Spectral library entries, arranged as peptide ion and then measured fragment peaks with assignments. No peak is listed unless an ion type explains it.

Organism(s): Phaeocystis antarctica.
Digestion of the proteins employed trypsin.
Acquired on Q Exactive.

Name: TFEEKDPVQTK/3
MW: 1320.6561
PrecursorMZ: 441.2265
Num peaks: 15
101.0712 23 imm Q
102.0552 19 imm E
120.0809 64 imm F
129.1023 100 y1-H2O+
130.0864 19 y1-NH3+
147.1127 29 y1+
221.1282 52 a2+
230.1498 7 y2-H2O+
248.1605 11 y2+
249.1229 12 b2+
358.2079 6 y3-H2O+
359.1937 8 y3-NH3+
376.2188 6 y3+
528.2675 9 y9-H2O++
572.3386 19 y5+
Conf.: near certain, 99%

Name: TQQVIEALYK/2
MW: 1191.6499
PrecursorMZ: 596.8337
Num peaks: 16
84.0448 18 imm E-H2O
84.0811 19 imm K-NH3
86.0968 100 imm L/I
101.0711 17 imm Q
102.0552 9 imm E
129.1021 28 y1-H2O+
130.0861 8 y1-NH3+
136.0754 66 imm Y
147.1125 20 y1+
212.1024 8 b2-H2O+
230.1128 28 b2+
310.1763 14 y2+
314.1704 7 int(IEA)
358.1730 6 b3+
736.4220 12 y6+
835.4799 12 y7+
Conf.: near certain, 99%